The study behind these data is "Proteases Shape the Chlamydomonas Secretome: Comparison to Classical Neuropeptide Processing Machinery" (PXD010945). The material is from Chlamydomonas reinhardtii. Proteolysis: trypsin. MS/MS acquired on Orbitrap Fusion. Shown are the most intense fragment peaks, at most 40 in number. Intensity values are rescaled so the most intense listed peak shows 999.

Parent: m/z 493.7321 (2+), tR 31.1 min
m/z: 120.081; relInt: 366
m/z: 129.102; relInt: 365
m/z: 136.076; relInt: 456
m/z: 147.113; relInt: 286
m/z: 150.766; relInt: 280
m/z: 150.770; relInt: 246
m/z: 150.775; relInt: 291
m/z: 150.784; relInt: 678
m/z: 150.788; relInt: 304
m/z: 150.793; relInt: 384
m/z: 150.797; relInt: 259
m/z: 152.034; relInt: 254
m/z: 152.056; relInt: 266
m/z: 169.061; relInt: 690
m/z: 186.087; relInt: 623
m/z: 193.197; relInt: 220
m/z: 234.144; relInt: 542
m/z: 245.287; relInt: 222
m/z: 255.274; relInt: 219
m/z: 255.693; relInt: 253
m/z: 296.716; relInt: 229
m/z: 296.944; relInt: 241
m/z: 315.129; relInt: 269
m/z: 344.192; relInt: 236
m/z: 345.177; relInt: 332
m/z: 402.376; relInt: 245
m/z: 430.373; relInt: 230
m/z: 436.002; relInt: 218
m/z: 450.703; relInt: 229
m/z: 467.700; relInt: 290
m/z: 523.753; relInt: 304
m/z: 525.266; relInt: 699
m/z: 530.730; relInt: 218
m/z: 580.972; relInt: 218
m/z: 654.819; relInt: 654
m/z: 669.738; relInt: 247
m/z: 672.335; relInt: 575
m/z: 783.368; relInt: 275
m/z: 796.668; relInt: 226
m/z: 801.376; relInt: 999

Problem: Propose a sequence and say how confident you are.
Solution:
- GQEFYQSK: almost certain

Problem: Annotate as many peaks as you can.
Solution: 120.08 = immonium F | 129.10 = y1-18 | 136.08 = immonium Y | 147.11 = y1 | 169.06 = b2-17 | 186.09 = b2 | 234.14 = y2 | 315.13 = b3 | 344.19 = y3-18 | 345.18 = y3-17 | 525.27 = y4 | 672.34 = y5 | 783.37 = y6-18 | 801.38 = y6

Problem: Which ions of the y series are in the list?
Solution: y1, y2, y4, y5 and y6.